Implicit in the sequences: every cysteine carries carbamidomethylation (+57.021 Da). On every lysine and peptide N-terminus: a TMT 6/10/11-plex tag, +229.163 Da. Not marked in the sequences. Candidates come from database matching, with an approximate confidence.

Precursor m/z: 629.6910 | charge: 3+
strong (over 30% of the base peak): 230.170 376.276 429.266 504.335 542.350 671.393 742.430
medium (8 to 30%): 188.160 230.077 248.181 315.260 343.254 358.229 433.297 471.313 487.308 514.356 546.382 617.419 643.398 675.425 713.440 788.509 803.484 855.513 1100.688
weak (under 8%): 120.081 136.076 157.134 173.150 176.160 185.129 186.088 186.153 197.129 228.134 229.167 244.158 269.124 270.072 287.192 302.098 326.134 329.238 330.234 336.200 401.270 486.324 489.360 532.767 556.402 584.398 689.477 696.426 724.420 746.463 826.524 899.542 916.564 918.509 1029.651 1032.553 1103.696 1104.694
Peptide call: GAAIEALNDGELQK
Estimated confidence: very strong, 99%
Modifications: only the fixed ones
Elemental formula: C76[13C]8H141N19[15N]2O27
Calculated monoisotopic mass: 1886.0515 Da
Error: -0.2 ppm
Share of listed intensity explained: 71%
Taxon: Mus musculus
Observed mass: 1886.051 Da
Marked peaks: {"intact tag": 230.170, "b5": 671.393, "y1": 376.276, "b6": 742.430, "b3": 429.266, "b4": 542.350, "y2": 504.335, "y3": 617.419, "y2-NH3": 487.308, "b2": 358.229, "a5": 643.398, "ND internal": 230.077, "y5": 803.484, "a4": 514.356, "b7": 855.513, "b1": 287.192, "a3": 401.270, "y6": 918.509, "y2-H2O": 486.324, "b6-H2O": 724.420, "AI-CO internal": 157.134, "y7": 1032.553, "LN internal": 228.134, "y4": 746.463, "DGE internal": 302.098, "AI internal": 185.129, "y2-NH3²⁺": 244.158, "a2": 330.234}

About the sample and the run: Organism(s): Mus musculus. The sample: material: liver. Digestion of the proteins employed trypsin. Tandem mass spectra were obtained on Q Exactive HF.